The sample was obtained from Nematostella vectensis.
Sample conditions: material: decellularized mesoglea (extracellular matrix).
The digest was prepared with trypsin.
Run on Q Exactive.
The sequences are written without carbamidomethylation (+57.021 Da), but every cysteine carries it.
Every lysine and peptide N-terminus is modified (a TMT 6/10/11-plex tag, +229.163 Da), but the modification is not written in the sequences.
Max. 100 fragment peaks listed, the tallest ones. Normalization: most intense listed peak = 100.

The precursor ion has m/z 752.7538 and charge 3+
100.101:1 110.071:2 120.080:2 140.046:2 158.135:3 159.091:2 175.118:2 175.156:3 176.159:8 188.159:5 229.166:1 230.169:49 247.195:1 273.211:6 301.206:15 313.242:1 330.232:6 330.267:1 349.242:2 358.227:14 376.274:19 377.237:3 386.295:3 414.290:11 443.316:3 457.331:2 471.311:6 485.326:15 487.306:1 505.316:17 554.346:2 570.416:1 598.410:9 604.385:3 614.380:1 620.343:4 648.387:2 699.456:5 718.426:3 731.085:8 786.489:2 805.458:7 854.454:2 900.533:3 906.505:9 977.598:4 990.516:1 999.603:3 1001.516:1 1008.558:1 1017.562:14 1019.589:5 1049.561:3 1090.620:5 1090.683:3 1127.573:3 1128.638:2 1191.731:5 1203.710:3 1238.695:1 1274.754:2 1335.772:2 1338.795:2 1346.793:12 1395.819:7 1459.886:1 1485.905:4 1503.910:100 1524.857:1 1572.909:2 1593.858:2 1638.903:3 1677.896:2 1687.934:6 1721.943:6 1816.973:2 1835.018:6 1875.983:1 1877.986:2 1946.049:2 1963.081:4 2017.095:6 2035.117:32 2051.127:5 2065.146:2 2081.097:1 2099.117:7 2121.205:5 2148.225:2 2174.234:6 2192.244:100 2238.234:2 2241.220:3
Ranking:
* QLM(+15.99)NEGFTLKDEK (0.90)
PTMs: oxidation on M3
Calculated mass: 2255.2440 Da
Explained intensity: 26%
Cleavages seen: 12 of 12
Precursor neutral mass: 2255.240 Da
Order not shown by the fragments: none
Ion assignments: 120.080 = immonium F, 230.169 = intact tag, 330.232 = a1, 358.227 = b1, 376.274 = y1, 443.316 = a2, 471.311 = b2, 487.306 = y2-H2O, 505.316 = y2, 554.346 = b3-CH4SO, 620.343 = y3, 854.454 = b6-CH4SO, 977.598 = y4, 1001.516 = b7-CH4SO, 1090.683 = y5, 1191.731 = y6, 1338.795 = y7, 1395.819 = y8, 1524.857 = y9, 1572.909 = b10-CH4SO, 1638.903 = y10, 1687.934 = b11-CH4SO, 1721.943 = y11-CH4SO, 1816.973 = b12-CH4SO, 1835.018 = y12-CH4SO